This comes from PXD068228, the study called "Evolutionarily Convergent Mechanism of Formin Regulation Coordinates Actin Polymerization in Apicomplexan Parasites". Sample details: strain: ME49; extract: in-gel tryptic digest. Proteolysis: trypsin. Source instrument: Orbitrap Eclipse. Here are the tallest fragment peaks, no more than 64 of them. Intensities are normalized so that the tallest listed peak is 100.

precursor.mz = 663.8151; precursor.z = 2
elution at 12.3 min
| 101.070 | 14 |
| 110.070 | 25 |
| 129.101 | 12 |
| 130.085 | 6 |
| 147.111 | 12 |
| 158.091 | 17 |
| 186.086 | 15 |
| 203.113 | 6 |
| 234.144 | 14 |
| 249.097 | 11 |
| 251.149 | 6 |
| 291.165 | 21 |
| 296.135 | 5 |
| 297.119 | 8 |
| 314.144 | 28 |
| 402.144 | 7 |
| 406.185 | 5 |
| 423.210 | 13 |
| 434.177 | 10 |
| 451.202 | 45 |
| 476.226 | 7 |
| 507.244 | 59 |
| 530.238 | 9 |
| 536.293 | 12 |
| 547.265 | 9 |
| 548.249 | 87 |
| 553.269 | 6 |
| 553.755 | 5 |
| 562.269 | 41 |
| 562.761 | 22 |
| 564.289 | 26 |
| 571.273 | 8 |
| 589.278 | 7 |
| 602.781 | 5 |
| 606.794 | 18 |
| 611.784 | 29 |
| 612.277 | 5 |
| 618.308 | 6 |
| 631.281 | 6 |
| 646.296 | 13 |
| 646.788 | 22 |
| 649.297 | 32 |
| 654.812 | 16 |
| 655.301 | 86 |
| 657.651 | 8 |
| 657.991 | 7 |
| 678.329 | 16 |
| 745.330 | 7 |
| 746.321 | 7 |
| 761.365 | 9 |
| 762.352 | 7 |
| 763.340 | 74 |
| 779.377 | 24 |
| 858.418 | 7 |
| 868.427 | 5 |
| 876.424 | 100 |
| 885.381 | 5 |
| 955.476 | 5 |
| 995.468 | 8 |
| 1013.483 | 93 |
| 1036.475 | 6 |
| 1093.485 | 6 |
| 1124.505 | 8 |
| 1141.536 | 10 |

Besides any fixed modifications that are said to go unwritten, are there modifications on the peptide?
Yes. Modification(s): carbamidomethylation on C9.

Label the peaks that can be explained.
imm Q (101.070), imm H (110.070), y1-H2O (129.101), y1-NH3 (130.085), y1 (147.111), a2 (158.091), b2 (186.086), y2 (234.144), int HL (251.149), y3 (291.165), b3-H2O (296.135), b3-NH3 (297.119), b3 (314.144), int PC[+57.0215]GS (402.144), a4 (423.210), b4-NH3 (434.177), b4 (451.202), y9++ (507.244), y5-H2O (530.238), a5 (536.293), b5-NH3 (547.265), y5 (548.249), y10-H2O++ (562.269), y10-NH3++ (562.761), b5 (564.289), y10++ (571.273), y11++ (606.794), y6-H2O (631.281), y6 (649.297), precursor-H2O++ (654.812), precursor-NH3++ (655.301), b6 (678.329), y7-H2O (745.330), y7-NH3 (746.321), b7-H2O (761.365), b7-NH3 (762.352), y7 (763.340), b7 (779.377), b8-H2O (858.418), b8 (876.424), y9-H2O (995.468), y9 (1013.483), b10 (1093.485), y10-NH3 (1124.505), y10 (1141.536)

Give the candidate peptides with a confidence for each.
NAQHLNTPC[+57.0215]GSK - 0.99

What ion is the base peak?
Peak at m/z 876.424, assigned b8: the first 8 residues (NAQHLNTP), charge 1+.

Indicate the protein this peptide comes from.
Rhoptry neck protein RON8 (RON8, S8F1T4), residues 1648 to 1659.

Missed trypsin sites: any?
None present.